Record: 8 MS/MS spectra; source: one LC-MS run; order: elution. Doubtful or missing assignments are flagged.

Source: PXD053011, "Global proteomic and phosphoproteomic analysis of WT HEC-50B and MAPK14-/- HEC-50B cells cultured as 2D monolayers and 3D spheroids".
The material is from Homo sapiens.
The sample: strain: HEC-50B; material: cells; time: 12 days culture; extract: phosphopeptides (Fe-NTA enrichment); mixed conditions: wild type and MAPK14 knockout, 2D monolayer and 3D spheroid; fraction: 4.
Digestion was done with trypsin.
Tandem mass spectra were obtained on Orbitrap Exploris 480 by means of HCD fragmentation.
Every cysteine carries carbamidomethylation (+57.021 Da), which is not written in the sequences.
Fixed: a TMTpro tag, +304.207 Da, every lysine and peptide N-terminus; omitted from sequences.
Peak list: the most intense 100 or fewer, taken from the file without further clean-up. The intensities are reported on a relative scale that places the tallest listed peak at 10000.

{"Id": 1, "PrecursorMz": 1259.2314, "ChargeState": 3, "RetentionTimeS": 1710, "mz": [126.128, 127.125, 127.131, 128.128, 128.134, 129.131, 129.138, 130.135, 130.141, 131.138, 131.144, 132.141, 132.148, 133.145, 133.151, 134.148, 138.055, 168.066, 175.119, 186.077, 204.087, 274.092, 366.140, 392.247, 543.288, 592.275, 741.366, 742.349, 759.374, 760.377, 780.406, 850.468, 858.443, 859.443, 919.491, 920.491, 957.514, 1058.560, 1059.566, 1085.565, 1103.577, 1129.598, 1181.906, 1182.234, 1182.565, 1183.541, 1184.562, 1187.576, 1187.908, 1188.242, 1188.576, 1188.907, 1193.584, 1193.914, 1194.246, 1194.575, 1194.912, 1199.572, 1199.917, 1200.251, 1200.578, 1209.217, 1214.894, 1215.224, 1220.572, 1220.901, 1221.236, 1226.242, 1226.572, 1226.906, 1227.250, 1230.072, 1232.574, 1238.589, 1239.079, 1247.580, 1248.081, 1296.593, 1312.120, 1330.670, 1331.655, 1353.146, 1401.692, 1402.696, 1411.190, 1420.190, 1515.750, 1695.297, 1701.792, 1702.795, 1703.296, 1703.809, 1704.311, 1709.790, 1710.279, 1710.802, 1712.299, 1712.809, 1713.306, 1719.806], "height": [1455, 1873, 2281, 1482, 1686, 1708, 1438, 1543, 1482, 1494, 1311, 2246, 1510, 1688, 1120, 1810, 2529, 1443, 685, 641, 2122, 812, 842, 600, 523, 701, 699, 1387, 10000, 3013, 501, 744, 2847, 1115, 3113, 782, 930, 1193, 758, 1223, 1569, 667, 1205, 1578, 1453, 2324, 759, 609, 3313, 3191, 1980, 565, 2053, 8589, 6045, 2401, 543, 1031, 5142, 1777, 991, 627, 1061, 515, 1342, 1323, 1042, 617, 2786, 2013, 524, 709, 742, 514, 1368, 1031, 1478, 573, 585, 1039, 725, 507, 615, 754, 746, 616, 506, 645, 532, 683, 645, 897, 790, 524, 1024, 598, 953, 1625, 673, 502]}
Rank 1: SSSQRS(ph)PS(ph)PGPNHTSNSSNASNATVVPQNSSAR picked at isotope +1
P(correct): 0.35
Also possible: SSSQRS(ph)PSPGPNHTS(ph)NSSNASNATVVPQNSSAR picked at isotope +1 (0.15); SSSQRSPS(ph)PGPNHTS(ph)NSSNASNATVVPQNSSAR picked at isotope +1 (0.10); SSSQRS(ph)PSPGPNHT(ph)SNSSNASNATVVPQNSSAR picked at isotope +1 (0.10)
Assignments (top candidate): reporter ion (126.128); reporter ion (127.125); reporter ion (127.131); reporter ion (128.128); reporter ion (128.134); reporter ion (129.131); reporter ion (129.138); reporter ion (130.135); reporter ion (130.141); reporter ion (131.138); reporter ion (131.144); reporter ion (132.141); reporter ion (132.148); reporter ion (133.145); reporter ion (133.151); reporter ion (134.148); y1 (175.119); b1 (392.247); b8-H3PO4²⁺ (592.275); y7-H2O (741.366); y7-NH3 (742.349); y7 (759.374); y7 13C (760.377); b5 (850.468); y8 (858.443); y8 13C (859.443); b6-H3PO4 (919.491); b6-H3PO4 13C (920.491); y9 (957.514); y10 (1058.560); y10 13C (1059.566); y11 (1129.598); b8-H3PO4 (1183.541); parent-H3PO4³⁺ (1226.242); parent-H3PO4³⁺ 13C (1226.572); parent-H3PO4³⁺ 13C2 (1226.906); parent-H3PO4³⁺ 13C3 (1227.250); y25-H2O²⁺ (1238.589); y25-NH3²⁺ (1239.079); y25²⁺ (1247.580); y25²⁺ 13C (1248.081); y13 (1330.670); y15 (1515.750)

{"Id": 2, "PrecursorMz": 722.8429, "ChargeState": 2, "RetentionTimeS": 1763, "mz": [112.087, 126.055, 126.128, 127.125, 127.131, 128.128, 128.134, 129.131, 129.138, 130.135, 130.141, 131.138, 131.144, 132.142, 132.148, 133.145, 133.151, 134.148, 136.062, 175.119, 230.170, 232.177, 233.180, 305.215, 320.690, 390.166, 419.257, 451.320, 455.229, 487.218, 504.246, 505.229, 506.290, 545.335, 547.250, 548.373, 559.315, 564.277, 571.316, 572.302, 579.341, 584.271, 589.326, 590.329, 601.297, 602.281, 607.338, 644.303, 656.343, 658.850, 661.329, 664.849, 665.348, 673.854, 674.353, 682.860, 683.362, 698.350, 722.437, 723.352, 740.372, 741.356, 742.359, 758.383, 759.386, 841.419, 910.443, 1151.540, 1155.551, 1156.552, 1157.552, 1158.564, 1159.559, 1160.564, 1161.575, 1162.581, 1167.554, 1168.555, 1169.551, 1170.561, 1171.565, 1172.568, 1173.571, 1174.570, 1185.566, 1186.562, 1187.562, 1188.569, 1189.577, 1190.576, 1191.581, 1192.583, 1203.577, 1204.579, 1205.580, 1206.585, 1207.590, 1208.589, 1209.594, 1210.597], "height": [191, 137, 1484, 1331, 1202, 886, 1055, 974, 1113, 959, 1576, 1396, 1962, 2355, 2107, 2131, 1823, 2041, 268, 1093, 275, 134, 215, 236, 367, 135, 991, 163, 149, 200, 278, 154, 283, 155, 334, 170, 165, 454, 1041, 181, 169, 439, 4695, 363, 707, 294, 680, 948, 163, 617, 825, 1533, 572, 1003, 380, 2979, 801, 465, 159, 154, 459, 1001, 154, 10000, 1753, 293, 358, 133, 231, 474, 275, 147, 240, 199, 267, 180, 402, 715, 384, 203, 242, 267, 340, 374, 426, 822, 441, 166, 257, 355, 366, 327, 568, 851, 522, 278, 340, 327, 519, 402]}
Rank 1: NST(ph)PPPYER
P(correct): 0.99
Also possible: none
Assignments: imm(R-NH3) (112.087); reporter ion (126.128); reporter ion (127.125); reporter ion (127.131); reporter ion (128.128); reporter ion (128.134); reporter ion (129.131); reporter ion (129.138); reporter ion (130.135); reporter ion (130.141); reporter ion (131.138); reporter ion (131.144); reporter ion (132.142); reporter ion (132.148); reporter ion (133.145); reporter ion (133.151); reporter ion (134.148); y1 (175.119); cleaved tag (305.215); int. PYE (390.166); b1 (419.257); int. PPPY (455.229); int. PPYE (487.218); b2 (506.290); y4-NH3 (547.250); y4 (564.277); int. PPPYE (584.271); b3-H3PO4 (589.326); b3-H3PO4 13C (590.329); y5-NH3 (644.303); y5 (661.329); parent-H3PO4²⁺ (673.854); parent-H3PO4²⁺ 13C (674.353); y6-H2O (740.372); y6-NH3 (741.356); y6-NH3 13C (742.359); y6 (758.383); y6 13C (759.386); y7-H3PO4 (841.419)

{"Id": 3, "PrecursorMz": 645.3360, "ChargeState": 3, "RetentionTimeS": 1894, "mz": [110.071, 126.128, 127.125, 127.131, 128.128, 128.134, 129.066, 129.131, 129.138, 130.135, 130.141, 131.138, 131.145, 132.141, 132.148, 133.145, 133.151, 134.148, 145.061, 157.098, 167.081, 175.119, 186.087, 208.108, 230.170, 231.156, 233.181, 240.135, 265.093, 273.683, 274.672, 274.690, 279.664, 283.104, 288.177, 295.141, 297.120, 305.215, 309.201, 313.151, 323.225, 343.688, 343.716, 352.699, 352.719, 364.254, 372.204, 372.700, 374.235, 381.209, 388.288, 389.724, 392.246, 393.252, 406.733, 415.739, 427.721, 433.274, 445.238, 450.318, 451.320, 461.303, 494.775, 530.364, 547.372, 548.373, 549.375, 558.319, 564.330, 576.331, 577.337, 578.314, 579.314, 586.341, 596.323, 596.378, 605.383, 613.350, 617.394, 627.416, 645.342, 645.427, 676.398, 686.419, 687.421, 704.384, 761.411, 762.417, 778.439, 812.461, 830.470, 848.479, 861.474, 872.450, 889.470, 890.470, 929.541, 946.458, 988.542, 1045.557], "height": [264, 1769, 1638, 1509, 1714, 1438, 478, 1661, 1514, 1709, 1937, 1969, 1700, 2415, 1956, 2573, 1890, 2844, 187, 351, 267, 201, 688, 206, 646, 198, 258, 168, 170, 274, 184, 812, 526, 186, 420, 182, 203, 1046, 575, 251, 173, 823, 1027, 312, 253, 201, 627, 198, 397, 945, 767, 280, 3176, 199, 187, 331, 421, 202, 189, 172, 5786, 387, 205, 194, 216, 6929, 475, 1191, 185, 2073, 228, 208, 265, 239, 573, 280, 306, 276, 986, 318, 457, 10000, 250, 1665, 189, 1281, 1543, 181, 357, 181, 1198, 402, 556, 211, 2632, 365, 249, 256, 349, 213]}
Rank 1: SPSQGQVGSSS(ph)PK
P(correct): 0.99
Also possible: none
Assignments: reporter ion (126.128); reporter ion (127.125); reporter ion (127.131); reporter ion (128.128); reporter ion (128.134); reporter ion (129.131); reporter ion (129.138); reporter ion (130.135); reporter ion (130.141); reporter ion (131.138); reporter ion (131.145); reporter ion (132.141); reporter ion (132.148); reporter ion (133.145); reporter ion (133.151); reporter ion (134.148); int. GS (145.061); int. VG (157.098); int. QG (186.087); y2²⁺ (274.690); int. PSQ-H2O (295.141); cleaved tag (305.215); y3-H3PO4²⁺ (309.201); int. PSQ (313.151); y4-H3PO4²⁺ (352.719); a1 (364.254); b1 (392.246); b1 13C (393.252); y1 (451.320); a2 (461.303); y2-H2O (530.364); y2 (548.373); y2 13C (549.375); b3-H2O (558.319); b3 (576.331); b3 13C (577.337); y3-H3PO4 (617.394); a4 (676.398); b4 (704.384); b5 (761.411); b5 13C (762.417); y6-H3PO4 (848.479); a6 (861.474); b6-NH3 (872.450); b6 (889.470); b6 13C (890.470); y6 (946.458); b7 (988.542); b8 (1045.557)

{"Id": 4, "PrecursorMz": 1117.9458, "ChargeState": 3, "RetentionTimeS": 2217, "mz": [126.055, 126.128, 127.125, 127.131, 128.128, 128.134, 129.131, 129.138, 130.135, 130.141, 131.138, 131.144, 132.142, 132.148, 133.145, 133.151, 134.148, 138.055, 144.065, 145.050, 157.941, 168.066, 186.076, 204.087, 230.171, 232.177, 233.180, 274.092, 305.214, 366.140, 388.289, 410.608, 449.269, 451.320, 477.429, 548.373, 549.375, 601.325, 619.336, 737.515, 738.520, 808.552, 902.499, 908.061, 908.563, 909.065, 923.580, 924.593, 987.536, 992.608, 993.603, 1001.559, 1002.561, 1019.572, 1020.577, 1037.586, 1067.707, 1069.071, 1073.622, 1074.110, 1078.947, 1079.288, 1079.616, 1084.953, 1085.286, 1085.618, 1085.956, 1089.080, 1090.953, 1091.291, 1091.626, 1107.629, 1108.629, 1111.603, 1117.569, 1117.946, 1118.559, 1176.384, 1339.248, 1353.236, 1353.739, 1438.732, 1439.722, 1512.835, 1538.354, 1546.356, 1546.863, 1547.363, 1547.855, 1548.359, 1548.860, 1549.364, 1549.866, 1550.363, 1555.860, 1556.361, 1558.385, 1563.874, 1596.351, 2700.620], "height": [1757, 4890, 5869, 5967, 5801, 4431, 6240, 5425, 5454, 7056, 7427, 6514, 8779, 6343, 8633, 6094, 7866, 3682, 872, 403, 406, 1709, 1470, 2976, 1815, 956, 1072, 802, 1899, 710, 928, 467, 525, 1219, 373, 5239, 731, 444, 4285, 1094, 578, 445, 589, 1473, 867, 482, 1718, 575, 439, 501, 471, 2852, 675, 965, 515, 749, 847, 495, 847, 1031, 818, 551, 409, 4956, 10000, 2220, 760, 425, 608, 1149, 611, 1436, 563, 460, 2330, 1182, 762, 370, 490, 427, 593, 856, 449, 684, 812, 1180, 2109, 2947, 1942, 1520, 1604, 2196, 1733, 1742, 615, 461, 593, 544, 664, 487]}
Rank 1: KADS(ph)DSEDKGEESKPK picked at isotope +1
P(correct): 0.95
Also possible: KADSDS(ph)EDKGEESKPK picked at isotope +1 (0.05)
Assignments (top candidate): reporter ion (126.128); reporter ion (127.125); reporter ion (127.131); reporter ion (128.128); reporter ion (128.134); reporter ion (129.131); reporter ion (129.138); reporter ion (130.135); reporter ion (130.141); reporter ion (131.138); reporter ion (131.144); reporter ion (132.142); reporter ion (132.148); reporter ion (133.145); reporter ion (133.151); reporter ion (134.148); cleaved tag (305.214); y1 (451.320); y2 (548.373); y2 13C (549.375); b1 (737.515); b1 13C (738.520); b2 (808.552); y8²⁺ (908.061); y8²⁺ 13C (908.563); y8²⁺ 13C2 (909.065); b3 (923.580); b4-H3PO4 (992.608); b4-H3PO4 13C (993.603); y4 (1067.707); y11²⁺ (1073.622); parent-H3PO4³⁺ (1084.953); parent-H3PO4³⁺ 13C (1085.286); parent-H3PO4³⁺ 13C2 (1085.618); parent-H3PO4³⁺ 13C3 (1085.956); b5-H3PO4 (1107.629); b5-H3PO4 13C (1108.629); parent-H2O³⁺ (1111.603); b14-H3PO4²⁺ (1353.236); b14-H3PO4²⁺ 13C (1353.739); b8-H3PO4 (1438.732)

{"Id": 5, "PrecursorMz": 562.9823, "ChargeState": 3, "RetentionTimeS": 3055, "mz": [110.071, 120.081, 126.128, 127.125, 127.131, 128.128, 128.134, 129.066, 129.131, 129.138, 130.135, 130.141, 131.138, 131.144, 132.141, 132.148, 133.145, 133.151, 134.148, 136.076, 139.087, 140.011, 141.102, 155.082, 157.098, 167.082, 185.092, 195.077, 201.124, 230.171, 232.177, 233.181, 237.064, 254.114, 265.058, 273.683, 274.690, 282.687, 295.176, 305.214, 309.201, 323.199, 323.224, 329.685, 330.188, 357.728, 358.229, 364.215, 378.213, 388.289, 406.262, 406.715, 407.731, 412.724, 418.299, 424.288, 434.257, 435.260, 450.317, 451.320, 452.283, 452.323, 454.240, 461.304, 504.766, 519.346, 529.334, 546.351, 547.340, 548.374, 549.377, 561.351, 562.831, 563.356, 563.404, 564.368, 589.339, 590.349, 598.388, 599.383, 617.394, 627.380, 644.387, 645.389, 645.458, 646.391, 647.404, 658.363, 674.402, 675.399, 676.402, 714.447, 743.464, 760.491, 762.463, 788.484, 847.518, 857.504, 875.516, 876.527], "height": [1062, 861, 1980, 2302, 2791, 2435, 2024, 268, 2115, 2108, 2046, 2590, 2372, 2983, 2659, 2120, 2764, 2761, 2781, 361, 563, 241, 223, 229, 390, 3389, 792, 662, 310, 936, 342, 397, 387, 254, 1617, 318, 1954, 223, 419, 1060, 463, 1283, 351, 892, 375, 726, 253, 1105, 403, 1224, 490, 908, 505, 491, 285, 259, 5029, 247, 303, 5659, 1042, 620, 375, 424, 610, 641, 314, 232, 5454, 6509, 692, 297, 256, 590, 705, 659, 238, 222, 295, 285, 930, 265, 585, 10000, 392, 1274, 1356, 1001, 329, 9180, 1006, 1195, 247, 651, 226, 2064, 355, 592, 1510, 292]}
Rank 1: EIQISPS(ph)PK
P(correct): 0.99
Also possible: none
Assignments: reporter ion (126.128); reporter ion (127.125); reporter ion (127.131); reporter ion (128.128); reporter ion (128.134); reporter ion (129.131); reporter ion (129.138); reporter ion (130.135); reporter ion (130.141); reporter ion (131.138); reporter ion (131.144); reporter ion (132.141); reporter ion (132.148); reporter ion (133.145); reporter ion (133.151); reporter ion (134.148); int. SP-CO (157.098); int. SP-H2O (167.082); int. SP (185.092); int. IS (201.124); int. PS(ph)-CO (237.064); int. PS(ph) (265.058); y2²⁺ (274.690); cleaved tag (305.214); y3-H3PO4²⁺ (309.201); y4-H3PO4²⁺ (357.728); y4-H3PO4²⁺ 13C (358.229); a1 (406.262); y4²⁺ (406.715); b1 (434.257); b1 13C (435.260); y1 (451.320); y1 13C (452.323); a2 (519.346); b2-H2O (529.334); b2 (547.340); y2 (548.374); y2 13C (549.377); y3-H3PO4 (617.394); a3 (647.404); b3 (675.399); b3 13C (676.402); y4-H3PO4 (714.447); a4 (760.491); b4 (788.484); a5 (847.518); b5-H2O (857.504); b5 (875.516); b5 13C (876.527)

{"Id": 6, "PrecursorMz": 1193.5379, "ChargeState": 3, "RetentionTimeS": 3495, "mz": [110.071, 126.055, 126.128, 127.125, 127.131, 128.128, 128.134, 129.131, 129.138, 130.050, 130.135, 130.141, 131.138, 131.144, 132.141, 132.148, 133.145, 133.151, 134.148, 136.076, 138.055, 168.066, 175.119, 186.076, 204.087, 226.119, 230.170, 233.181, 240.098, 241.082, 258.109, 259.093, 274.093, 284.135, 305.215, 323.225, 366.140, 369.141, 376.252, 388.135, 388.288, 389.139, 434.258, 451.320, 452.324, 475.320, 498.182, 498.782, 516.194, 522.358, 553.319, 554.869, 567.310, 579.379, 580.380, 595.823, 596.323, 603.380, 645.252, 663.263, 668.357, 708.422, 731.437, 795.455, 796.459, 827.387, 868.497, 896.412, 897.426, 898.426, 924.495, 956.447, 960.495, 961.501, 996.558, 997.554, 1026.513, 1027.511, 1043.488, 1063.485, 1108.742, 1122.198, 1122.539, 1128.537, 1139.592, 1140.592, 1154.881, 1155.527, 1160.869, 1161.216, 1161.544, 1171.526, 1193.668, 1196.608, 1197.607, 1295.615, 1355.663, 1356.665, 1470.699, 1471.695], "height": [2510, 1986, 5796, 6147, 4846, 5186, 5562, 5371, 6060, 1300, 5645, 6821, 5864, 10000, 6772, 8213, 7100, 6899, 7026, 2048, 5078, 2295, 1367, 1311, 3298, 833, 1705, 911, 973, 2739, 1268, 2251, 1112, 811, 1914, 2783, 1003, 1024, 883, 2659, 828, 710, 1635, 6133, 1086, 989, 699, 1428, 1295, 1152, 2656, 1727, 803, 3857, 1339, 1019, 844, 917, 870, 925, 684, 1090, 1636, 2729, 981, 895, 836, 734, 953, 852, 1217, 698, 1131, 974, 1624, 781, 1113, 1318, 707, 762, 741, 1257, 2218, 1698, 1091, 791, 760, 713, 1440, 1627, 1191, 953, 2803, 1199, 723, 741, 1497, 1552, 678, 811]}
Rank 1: AVQQHQHGYDS(ph)DEEVDSELGTWEHQLR picked at isotope +1
P(correct): 0.90
Also possible: AVQQHQHGY(ph)DSDEEVDSELGTWEHQLR picked at isotope +1 (0.10)
Assignments (top candidate): imm(H) (110.071); reporter ion (126.128); reporter ion (127.125); reporter ion (127.131); reporter ion (128.128); reporter ion (128.134); reporter ion (129.131); reporter ion (129.138); reporter ion (130.135); reporter ion (130.141); reporter ion (131.138); reporter ion (131.144); reporter ion (132.141); reporter ion (132.148); reporter ion (133.145); reporter ion (133.151); reporter ion (134.148); imm(Y) (136.076); y1 (175.119); cleaved tag (305.215); b1 (376.252); b2 (475.320); b6²⁺ (498.782); y4 (553.319); b7²⁺ (567.310); b8²⁺ (595.823); b8²⁺ 13C (596.323); b3 (603.380); b4 (731.437); b5 (868.497); b6 (996.558); b6 13C (997.554); y8 (1026.513); y8 13C (1027.511); y9 (1139.592); y9 13C (1140.592); y11 (1355.663); y11 13C (1356.665); y12 (1470.699); y12 13C (1471.695)

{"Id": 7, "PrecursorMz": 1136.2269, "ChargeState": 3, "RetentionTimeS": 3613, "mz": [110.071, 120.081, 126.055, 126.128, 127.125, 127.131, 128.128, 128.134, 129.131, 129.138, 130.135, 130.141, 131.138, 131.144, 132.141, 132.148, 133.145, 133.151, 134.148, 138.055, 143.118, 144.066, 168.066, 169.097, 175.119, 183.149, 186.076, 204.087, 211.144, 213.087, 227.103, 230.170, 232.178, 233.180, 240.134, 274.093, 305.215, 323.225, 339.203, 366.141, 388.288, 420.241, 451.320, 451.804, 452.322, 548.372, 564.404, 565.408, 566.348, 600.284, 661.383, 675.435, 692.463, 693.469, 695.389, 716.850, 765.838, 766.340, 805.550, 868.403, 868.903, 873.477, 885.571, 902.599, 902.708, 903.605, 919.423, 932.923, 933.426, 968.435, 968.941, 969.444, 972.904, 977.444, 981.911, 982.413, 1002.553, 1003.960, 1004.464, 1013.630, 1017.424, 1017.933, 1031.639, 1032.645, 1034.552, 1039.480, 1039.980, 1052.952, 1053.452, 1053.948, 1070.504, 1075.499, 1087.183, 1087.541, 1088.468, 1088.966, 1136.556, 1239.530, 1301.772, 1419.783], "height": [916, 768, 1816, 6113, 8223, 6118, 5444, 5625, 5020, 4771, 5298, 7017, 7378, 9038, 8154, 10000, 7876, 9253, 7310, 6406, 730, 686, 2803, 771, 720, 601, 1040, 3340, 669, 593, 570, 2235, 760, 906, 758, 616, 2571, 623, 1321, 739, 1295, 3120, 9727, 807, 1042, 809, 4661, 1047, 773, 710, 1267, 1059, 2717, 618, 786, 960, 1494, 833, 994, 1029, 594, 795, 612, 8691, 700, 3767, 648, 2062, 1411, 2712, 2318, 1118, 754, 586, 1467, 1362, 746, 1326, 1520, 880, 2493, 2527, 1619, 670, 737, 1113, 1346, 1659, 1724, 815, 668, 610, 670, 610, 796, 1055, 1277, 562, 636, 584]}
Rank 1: DIRS(ph)DVEESDSSEEAAAAQEPLQLK picked at isotope +1
P(correct): 0.90
Also possible: DIRSDVEES(ph)DSSEEAAAAQEPLQLK picked at isotope +1 (0.05)
Assignments (top candidate): reporter ion (126.128); reporter ion (127.125); reporter ion (127.131); reporter ion (128.128); reporter ion (128.134); reporter ion (129.131); reporter ion (129.138); reporter ion (130.135); reporter ion (130.141); reporter ion (131.138); reporter ion (131.144); reporter ion (132.141); reporter ion (132.148); reporter ion (133.145); reporter ion (133.151); reporter ion (134.148); int. PL-CO (183.149); int. PL (211.144); int. EP (227.103); cleaved tag (305.215); int. PLQ (339.203); b1 (420.241); y1 (451.320); y5²⁺ (451.804); y1 13C (452.322); y2 (564.404); y2 13C (565.408); b7²⁺ (600.284); y3-NH3 (675.435); y3 (692.463); y3 13C (693.469); b10-H3PO4²⁺ (716.850); b10²⁺ (765.838); b10²⁺ 13C (766.340); y4 (805.550); b13-H3PO4²⁺ (868.403); b13-H3PO4²⁺ 13C (868.903); b5-H3PO4 (873.477); y5-NH3 (885.571); y5 (902.599); y5 13C (903.605); b14-H3PO4²⁺ (932.923); b14-H3PO4²⁺ 13C (933.426); b15-H3PO4²⁺ (968.435); b15-H3PO4²⁺ 13C (968.941); b15-H3PO4²⁺ 13C2 (969.444); b14-H2O²⁺ (972.904); b14²⁺ (981.911); b14²⁺ 13C (982.413); b16-H3PO4²⁺ (1003.960); b16-H3PO4²⁺ 13C (1004.464); y6-H2O (1013.630); b15²⁺ (1017.424); b15²⁺ 13C (1017.933); y6 (1031.639); y6 13C (1032.645); b17-H3PO4²⁺ (1039.480); b17-H3PO4²⁺ 13C (1039.980); b16²⁺ (1052.952); b16²⁺ 13C (1053.452); b16²⁺ 13C2 (1053.948); b17²⁺ (1088.468); b17²⁺ 13C (1088.966); y9 (1301.772)

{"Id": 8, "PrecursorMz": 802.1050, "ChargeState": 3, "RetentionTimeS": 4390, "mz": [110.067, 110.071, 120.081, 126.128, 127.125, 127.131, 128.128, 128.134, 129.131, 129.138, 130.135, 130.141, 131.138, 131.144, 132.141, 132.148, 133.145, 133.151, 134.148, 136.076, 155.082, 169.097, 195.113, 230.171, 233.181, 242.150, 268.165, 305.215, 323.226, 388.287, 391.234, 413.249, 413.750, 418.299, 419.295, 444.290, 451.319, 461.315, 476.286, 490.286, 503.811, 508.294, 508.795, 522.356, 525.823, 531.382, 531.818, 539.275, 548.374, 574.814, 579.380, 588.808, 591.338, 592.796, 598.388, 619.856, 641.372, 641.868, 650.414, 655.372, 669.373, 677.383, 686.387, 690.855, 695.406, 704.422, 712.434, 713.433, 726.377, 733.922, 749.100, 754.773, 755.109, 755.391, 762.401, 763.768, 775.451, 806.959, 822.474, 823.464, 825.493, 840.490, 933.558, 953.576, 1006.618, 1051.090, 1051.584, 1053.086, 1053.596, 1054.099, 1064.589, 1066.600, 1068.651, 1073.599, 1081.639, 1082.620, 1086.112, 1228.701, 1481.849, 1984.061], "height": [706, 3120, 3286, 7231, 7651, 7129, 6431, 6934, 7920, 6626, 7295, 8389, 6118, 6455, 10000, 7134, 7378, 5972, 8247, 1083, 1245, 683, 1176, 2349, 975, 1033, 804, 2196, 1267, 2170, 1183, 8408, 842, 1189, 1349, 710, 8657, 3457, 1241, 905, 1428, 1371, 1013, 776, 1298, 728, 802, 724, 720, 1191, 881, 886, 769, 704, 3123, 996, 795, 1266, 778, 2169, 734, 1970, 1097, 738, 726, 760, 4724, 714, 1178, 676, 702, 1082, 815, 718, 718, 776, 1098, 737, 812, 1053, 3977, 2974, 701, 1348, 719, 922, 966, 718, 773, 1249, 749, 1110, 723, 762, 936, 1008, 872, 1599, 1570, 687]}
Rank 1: RPPTS(ph)PGVFGALQNFK
P(correct): 0.95
Also possible: none
Assignments: imm(F) (120.081); reporter ion (126.128); reporter ion (127.125); reporter ion (127.131); reporter ion (128.128); reporter ion (128.134); reporter ion (129.131); reporter ion (129.138); reporter ion (130.135); reporter ion (130.141); reporter ion (131.138); reporter ion (131.144); reporter ion (132.141); reporter ion (132.148); reporter ion (133.145); reporter ion (133.151); reporter ion (134.148); int. PG (155.082); int. PP (195.113); int. LQ (242.150); cleaved tag (305.215); b5-H3PO4²⁺ (413.249); b5-H3PO4²⁺ 13C (413.750); y1 (451.319); b1 (461.315); b7-H3PO4²⁺ (490.286); b7²⁺ (539.275); b8²⁺ (588.808); y2 (598.388); b10-H3PO4²⁺ (641.868); b11-H3PO4²⁺ (677.383); b10²⁺ (690.855); y3-NH3 (695.406); y3 (712.434); y3 13C (713.433); b11²⁺ (726.377); b12-H3PO4²⁺ (733.922); y4-NH3 (823.464); b5-H3PO4 (825.493); y4 (840.490); y5 (953.576); y7 (1081.639); y8 (1228.701); y11 (1481.849)